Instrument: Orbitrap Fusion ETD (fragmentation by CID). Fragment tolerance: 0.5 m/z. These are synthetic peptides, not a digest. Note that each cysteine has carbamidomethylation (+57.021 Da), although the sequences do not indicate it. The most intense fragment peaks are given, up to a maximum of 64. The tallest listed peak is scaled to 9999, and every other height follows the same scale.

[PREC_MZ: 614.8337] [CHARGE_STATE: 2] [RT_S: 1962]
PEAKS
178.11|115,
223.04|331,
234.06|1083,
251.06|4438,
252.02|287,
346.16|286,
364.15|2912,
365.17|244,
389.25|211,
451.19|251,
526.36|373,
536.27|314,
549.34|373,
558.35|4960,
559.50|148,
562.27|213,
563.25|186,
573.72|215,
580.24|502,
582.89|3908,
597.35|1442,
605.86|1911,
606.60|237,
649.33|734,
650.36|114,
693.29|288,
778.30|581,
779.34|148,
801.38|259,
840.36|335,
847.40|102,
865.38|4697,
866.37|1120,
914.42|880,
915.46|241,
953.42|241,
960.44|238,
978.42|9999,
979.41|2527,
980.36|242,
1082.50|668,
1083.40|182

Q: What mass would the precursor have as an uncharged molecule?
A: 1227.653 Da [(m/z − 1.00728) × 2].

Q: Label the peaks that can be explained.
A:
ion	m/z
y_3	389.25
y_4	536.27
y_5	649.33
y_6	778.30
y_7	865.38
y_8	978.42
y_9++	558.35
b_2	251.06
b_3	364.15
b_4	451.19
b_5	580.24
b_6	693.29
b_7	840.36
b_8	953.42
b_9	1082.50
y_7-H2O	847.40
y_8-H2O	960.44
y_9-H2O++	549.34
b_2-NH3	234.06
b_3-H2O	346.16
b_5-H2O	562.27
a_2	223.04
p-H2O++	605.86
b_3 M+1	365.17
y_5 M+1	650.36
y_6 M+1	779.34
y_7 M+1	866.37
y_8 M+1	979.41
b_9 M+1	1083.40

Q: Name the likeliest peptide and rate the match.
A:
1) IHLSELM(ox)LEK, 99%

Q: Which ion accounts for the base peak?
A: The peak at m/z 978.42 belongs to y_8, i.e. the last 8 residues (LSELMLEK), charge 1+.

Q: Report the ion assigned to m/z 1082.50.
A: The peak at m/z 1082.50 is b_9: the first 9 residues (IHLSELMLE), charge 1+.

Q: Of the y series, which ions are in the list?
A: y3, y4, y5, y6, y7, y8 and y9.

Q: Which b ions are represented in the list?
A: b2, b3, b4, b5, b6, b7, b8 and b9.